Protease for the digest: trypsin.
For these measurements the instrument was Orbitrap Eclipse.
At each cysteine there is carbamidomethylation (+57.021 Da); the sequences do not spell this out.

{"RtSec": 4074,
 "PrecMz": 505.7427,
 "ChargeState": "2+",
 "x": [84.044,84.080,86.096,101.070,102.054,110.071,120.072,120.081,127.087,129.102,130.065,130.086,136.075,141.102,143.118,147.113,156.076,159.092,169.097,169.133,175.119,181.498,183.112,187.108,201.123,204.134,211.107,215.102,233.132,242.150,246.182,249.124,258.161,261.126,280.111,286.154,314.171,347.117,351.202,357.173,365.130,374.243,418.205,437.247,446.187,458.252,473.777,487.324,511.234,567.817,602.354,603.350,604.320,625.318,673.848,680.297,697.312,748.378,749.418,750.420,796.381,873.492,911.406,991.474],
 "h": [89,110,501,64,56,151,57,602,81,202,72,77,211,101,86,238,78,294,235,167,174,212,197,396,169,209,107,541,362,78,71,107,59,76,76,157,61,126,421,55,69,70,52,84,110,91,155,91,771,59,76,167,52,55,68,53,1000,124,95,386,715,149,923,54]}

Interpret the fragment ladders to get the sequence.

Precursor m/z 505.7427 at 2+ works out to 1009.471 Da neutral mass.

Series: y; read from: C-terminus; start: water plus a proton (19.018):
y1 147.113: +128.095 = K
y2 204.134: +57.021 = G
y3 351.202: +147.068 = F
y4 511.234: +160.032 = C(+57.02)
y5 697.312: +186.078 = W
y6 796.381: +99.069 = V
y7 911.406: +115.025 = D
Spacing between the final y ion and MH+: 99.07 = V

Start at 1.007 (a proton) and follow the b series from the N-terminus:
b2 215.102: +214.095 = possibly D + V
b3 314.171: +99.069 = V

Matched peptide: VDVWCFGK. Calculated mass: 1009.469 Da.

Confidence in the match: near certain
Fragment annotation: 697.312 = y(5); 911.406 = y(7); 511.234 = y(4); 796.381 = y(6); 120.081 = imm. F; 215.102 = b(2); 351.202 = y(3); 187.108 = a(2); 159.092 = imm. W; 147.113 = y(1); 204.134 = y(2); 129.102 = y(1)-H2O; 286.154 = int(VW); 347.117 = int(WC); 446.187 = int(VWC); 84.080 = imm. K-NH3; 130.086 = y(1)-NH3; 365.130 = int(CFG); 314.171 = b(3); 258.161 = int(VW-CO)